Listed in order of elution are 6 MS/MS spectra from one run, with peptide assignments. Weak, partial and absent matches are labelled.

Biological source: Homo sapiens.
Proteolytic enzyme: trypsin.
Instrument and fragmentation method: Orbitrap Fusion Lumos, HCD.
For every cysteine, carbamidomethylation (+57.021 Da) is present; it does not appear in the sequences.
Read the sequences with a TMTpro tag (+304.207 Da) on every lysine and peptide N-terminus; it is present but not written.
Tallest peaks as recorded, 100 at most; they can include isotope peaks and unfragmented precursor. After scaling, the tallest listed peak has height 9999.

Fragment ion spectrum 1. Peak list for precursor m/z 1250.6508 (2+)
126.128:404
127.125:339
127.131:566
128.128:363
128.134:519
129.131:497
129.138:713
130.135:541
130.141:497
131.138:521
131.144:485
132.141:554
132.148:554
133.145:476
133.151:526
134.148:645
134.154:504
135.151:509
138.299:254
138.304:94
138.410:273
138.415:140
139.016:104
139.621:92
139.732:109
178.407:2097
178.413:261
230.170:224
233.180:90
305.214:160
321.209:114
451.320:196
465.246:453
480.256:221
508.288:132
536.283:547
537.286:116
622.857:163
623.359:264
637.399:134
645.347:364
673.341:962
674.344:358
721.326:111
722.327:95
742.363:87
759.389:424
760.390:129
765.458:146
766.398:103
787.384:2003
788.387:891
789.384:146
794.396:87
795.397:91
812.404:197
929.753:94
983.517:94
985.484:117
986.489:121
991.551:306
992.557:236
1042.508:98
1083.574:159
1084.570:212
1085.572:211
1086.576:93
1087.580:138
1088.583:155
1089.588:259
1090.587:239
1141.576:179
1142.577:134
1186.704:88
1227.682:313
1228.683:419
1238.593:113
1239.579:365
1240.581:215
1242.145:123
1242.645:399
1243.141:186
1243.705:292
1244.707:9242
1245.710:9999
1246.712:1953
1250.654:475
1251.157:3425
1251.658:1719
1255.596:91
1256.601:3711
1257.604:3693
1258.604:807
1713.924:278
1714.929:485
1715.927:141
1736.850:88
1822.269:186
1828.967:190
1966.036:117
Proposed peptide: CAHNPTGVDPRPEQWK
How sure: 0.99
Explained intensity: 79%
Protein's organism: Homo sapiens
Marked peaks: y1 = 451.320 | y2 = 637.399 | y3 = 765.458 | y5 = 991.551 | y7 = 1244.707 | y12 = 1713.924 | b1 = 465.246 | b2 = 536.283 | b3 = 673.341 | b4 = 787.384 | b6 = 985.484 | b7 = 1042.508 | b8 = 1141.576 | b9 = 1256.601 | y7-17 = 1227.682 | b9-18 = 1238.593 | b9-17 = 1239.579 | b12-17(2+) = 795.397 | a2 = 508.288 | a3 = 645.347 | a4 = 759.389 | precursor-17(2+) = 1242.145 | precursor(2+) = 1250.654 | int. PRPE = 480.256 | int. PRPEQW = 794.396 | intact tag = 305.214 | reporter = 126.128 | reporter = 127.125 | reporter = 127.131 | reporter = 128.128 | reporter = 128.134 | reporter = 129.131 | reporter = 129.138 | reporter = 130.135 | reporter = 130.141 | reporter = 131.138 | reporter = 131.144 | reporter = 132.141 | reporter = 132.148 | reporter = 133.145 | reporter = 133.151 | reporter = 134.148 | reporter = 134.154 | reporter = 135.151 | b2 iso1 = 537.286 | b3 iso1 = 674.344 | a4 iso1 = 760.390 | b4 iso1 = 788.387 | b4 iso2 = 789.384 | b6 iso1 = 986.489 | y5 iso1 = 992.557 | b8 iso1 = 1142.577 | y7-17 iso1 = 1228.683 | b9-17 iso1 = 1240.581 | y7 iso1 = 1245.710 | y7 iso2 = 1246.712 | b9 iso1 = 1257.604 | b9 iso2 = 1258.604 | y12 iso1 = 1714.929 | y12 iso2 = 1715.927

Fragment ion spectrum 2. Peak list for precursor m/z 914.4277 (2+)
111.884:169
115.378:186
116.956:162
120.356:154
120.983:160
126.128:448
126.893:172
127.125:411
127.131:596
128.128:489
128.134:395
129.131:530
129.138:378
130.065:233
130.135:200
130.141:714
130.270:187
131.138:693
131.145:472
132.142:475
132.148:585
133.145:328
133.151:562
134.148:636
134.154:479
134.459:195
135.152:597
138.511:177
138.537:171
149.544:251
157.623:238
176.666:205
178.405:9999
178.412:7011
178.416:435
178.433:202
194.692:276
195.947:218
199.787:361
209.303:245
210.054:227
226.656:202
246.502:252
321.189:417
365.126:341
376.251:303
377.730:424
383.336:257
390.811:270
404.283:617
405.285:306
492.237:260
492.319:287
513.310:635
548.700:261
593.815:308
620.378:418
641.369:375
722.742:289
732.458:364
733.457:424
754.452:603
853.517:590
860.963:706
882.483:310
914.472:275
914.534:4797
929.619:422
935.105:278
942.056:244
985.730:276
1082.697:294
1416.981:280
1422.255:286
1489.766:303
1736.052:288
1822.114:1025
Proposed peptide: AHQLVM[+15.9949]EGYNWC
How sure: 0.90
Explained intensity: 25%
Marked peaks: y2 = 365.126 | b1 = 376.251 | b2 = 513.310 | b3 = 641.369 | b4 = 754.452 | b5 = 853.517 | b8(2+) = 593.815 | reporter = 126.128 | reporter = 127.125 | reporter = 127.131 | reporter = 128.128 | reporter = 128.134 | reporter = 129.131 | reporter = 129.138 | reporter = 130.135 | reporter = 130.141 | reporter = 131.138 | reporter = 131.145 | reporter = 132.142 | reporter = 132.148 | reporter = 133.145 | reporter = 133.151 | reporter = 134.148 | reporter = 134.154 | reporter = 135.152

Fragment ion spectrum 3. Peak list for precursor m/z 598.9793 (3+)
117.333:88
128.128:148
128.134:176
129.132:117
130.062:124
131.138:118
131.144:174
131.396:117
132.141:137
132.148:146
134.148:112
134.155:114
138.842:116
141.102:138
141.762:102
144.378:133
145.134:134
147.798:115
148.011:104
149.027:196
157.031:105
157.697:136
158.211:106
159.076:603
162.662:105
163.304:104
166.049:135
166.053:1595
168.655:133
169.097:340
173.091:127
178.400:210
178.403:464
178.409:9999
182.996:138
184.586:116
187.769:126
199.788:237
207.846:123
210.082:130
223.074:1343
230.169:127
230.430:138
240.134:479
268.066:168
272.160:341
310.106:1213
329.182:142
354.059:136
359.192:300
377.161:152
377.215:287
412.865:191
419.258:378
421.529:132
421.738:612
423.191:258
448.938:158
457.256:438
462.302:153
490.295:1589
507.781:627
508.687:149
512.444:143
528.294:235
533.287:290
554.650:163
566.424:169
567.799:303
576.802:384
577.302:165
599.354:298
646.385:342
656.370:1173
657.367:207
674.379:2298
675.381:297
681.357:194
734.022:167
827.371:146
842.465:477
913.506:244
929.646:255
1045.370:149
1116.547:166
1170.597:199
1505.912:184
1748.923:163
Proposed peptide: NAPSPAATSSIAISGM[+15.9949]
How sure: 0.99
Explained intensity: 41%
Protein's organism: Homo sapiens
Marked peaks: y1 = 166.053 | y2 = 223.074 | y3 = 310.106 | y4 = 423.191 | b1 = 419.258 | b2 = 490.295 | b4 = 674.379 | b6 = 842.465 | b7 = 913.506 | y2-64 = 159.076 | y4-64 = 359.192 | b4-18 = 656.370 | b10-18 = 1170.597 | a2 = 462.302 | a4 = 646.385 | int. PAA = 240.134 | int. SIA = 272.160 | int. AISG = 329.182 | reporter = 128.128 | reporter = 128.134 | reporter = 129.132 | reporter = 131.138 | reporter = 131.144 | reporter = 132.141 | reporter = 132.148 | reporter = 134.148 | reporter = 134.155 | b4-18 iso1 = 657.367 | b4 iso1 = 675.381

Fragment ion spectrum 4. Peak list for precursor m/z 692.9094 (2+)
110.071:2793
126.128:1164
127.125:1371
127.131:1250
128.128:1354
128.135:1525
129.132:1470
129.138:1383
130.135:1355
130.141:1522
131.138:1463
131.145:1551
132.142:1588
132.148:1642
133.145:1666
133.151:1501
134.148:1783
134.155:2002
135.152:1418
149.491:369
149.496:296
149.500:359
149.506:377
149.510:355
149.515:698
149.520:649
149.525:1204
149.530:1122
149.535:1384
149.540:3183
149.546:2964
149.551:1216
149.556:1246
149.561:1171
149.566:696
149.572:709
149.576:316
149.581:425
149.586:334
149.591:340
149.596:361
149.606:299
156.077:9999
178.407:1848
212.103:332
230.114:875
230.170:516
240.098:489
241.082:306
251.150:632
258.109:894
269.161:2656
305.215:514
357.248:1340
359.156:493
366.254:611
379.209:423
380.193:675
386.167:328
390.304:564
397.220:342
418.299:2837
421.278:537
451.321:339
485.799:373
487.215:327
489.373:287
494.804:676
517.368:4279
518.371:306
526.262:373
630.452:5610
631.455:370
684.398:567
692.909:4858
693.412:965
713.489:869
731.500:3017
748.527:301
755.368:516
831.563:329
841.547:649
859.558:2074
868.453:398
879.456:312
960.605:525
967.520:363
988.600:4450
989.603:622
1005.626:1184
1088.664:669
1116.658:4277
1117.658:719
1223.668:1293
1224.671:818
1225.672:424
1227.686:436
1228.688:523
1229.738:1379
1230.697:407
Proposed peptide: LVLTQEQLH
How sure: 0.99
Explained intensity: 74%
Protein's organism: Homo sapiens
Marked peaks: y1 = 156.077 | y2 = 269.161 | y3 = 397.220 | y4 = 526.262 | y6 = 755.368 | y7 = 868.453 | y8 = 967.520 | b1 = 418.299 | b2 = 517.368 | b3 = 630.452 | b4 = 731.500 | b5 = 859.558 | b6 = 988.600 | b7 = 1116.658 | b8 = 1229.738 | y2-18 = 251.150 | y3-18 = 379.209 | y3-17 = 380.193 | b4-18 = 713.489 | b5-18 = 841.547 | a1 = 390.304 | a2 = 489.373 | a5 = 831.563 | a6 = 960.605 | a7 = 1088.664 | precursor-17(2+) = 684.398 | precursor(2+) = 692.909 | int. TQ-18 = 212.103 | int. TQ = 230.114 | int. QE-18 = 240.098 | int. QE = 258.109 | int. TQE = 359.156 | int. QEQ = 386.167 | int. TQEQ = 487.215 | Imm-H = 110.071 | intact tag = 305.215 | reporter = 126.128 | reporter = 127.125 | reporter = 127.131 | reporter = 128.128 | reporter = 128.135 | reporter = 129.132 | reporter = 129.138 | reporter = 130.135 | reporter = 130.141 | reporter = 131.138 | reporter = 131.145 | reporter = 132.142 | reporter = 132.148 | reporter = 133.145 | reporter = 133.151 | reporter = 134.148 | reporter = 134.155 | reporter = 135.152 | b2 iso1 = 518.371 | b3 iso1 = 631.455 | precursor(2+) iso1 = 693.412 | b6 iso1 = 989.603 | b7 iso1 = 1117.658

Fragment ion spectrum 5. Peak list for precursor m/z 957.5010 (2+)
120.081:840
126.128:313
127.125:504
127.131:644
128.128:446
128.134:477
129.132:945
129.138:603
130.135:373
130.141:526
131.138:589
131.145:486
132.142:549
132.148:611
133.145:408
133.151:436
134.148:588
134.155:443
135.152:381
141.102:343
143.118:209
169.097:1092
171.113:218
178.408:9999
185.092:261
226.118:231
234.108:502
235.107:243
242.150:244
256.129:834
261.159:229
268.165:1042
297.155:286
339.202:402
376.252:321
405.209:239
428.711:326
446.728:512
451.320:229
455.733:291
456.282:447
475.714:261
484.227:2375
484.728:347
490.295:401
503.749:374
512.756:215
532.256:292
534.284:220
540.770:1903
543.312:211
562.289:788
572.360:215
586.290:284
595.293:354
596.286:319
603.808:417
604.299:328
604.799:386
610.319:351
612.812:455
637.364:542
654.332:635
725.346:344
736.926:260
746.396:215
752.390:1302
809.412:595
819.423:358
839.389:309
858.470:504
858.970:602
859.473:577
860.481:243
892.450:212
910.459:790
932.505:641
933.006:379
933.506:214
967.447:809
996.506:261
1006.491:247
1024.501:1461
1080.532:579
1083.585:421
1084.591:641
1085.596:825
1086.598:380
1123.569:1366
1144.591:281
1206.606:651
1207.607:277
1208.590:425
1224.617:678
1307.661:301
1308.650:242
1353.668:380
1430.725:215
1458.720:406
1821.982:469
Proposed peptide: M[+15.9949]SADNQLQVIFITN
How sure: 0.90
Explained intensity: 24%
Protein's organism: Homo sapiens
Marked peaks: y2 = 234.108 | b3 = 610.319 | b4 = 725.346 | b5 = 839.389 | b6 = 967.447 | b7 = 1080.532 | b8 = 1208.590 | b9 = 1307.661 | b8-64 = 1144.591 | Imm-F = 120.081 | reporter = 126.128 | reporter = 127.125 | reporter = 127.131 | reporter = 128.128 | reporter = 128.134 | reporter = 129.132 | reporter = 129.138 | reporter = 130.135 | reporter = 130.141 | reporter = 131.138 | reporter = 131.145 | reporter = 132.142 | reporter = 132.148 | reporter = 133.145 | reporter = 133.151 | reporter = 134.148 | reporter = 134.155 | reporter = 135.152

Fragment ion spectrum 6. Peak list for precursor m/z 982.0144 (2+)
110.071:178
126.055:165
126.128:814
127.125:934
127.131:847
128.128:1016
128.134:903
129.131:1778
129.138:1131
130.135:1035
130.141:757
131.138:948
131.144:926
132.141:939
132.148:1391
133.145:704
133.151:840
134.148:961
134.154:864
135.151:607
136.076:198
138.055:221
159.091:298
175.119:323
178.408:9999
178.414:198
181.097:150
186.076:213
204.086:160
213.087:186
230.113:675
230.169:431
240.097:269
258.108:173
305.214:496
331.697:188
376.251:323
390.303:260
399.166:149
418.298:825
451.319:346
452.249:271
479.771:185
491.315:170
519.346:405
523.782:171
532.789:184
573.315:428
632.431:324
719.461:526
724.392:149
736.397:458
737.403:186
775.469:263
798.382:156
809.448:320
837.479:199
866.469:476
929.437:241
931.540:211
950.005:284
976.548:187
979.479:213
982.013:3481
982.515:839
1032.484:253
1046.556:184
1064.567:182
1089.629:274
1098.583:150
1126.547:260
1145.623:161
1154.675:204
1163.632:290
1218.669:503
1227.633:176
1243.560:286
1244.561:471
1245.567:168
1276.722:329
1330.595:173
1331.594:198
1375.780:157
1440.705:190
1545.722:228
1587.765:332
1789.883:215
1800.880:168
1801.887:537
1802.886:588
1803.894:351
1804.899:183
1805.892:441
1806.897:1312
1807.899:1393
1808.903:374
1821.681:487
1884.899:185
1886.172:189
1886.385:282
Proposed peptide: AFSNLFGGEPLSYTR
How sure: 0.75
Marked peaks: y1 = 175.119 | y6 = 736.397 | y9 = 979.479 | y10 = 1126.547 | y13 = 1440.705 | y14 = 1587.765 | b1 = 376.251 | b4 = 724.392 | b5 = 837.479 | b8 = 1098.583 | b9 = 1227.633 | precursor(2+) = 982.013 | Imm-Y = 136.076 | intact tag = 305.214 | reporter = 126.128 | reporter = 127.125 | reporter = 127.131 | reporter = 128.128 | reporter = 128.134 | reporter = 129.131 | reporter = 129.138 | reporter = 130.135 | reporter = 130.141 | reporter = 131.138 | reporter = 131.144 | reporter = 132.141 | reporter = 132.148 | reporter = 133.145 | reporter = 133.151 | reporter = 134.148 | reporter = 134.154 | reporter = 135.151 | y6 iso1 = 737.403 | precursor(2+) iso1 = 982.515